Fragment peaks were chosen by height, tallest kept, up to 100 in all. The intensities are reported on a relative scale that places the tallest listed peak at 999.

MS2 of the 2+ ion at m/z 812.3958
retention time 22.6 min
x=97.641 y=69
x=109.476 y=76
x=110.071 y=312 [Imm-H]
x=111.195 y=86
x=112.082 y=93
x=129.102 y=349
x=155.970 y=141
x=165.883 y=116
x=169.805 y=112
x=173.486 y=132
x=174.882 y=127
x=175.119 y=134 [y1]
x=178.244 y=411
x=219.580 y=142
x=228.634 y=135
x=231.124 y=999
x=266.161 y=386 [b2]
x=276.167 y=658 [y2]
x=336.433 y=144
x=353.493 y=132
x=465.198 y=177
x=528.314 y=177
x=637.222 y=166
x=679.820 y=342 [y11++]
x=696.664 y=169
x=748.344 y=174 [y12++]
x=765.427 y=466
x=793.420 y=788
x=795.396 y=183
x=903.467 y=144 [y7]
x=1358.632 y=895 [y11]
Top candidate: KHPDQDYIHVDTR 0.90
Modified residues: none
Formula: C70H106N22O23
Explained intensity: 36%
Backbone bonds with an ion: 5 of 12
From protein: ATP-dependent Clp protease ATP-binding subunit ClpX (clpX, A0A0H5B2X5)
Protein positions: 225-237

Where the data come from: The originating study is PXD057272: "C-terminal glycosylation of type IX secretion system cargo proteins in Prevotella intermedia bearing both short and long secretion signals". Species of origin: Prevotella intermedia ATCC 25611 = DSM 20706. Sample conditions: strain: ATCC 25611; medium: brain-heart infusion and tryptic soy broth with hemin, vitamin K and cysteine; time: 24 h growth. The proteins had been digested by trypsin. Instrument: Orbitrap Fusion Lumos.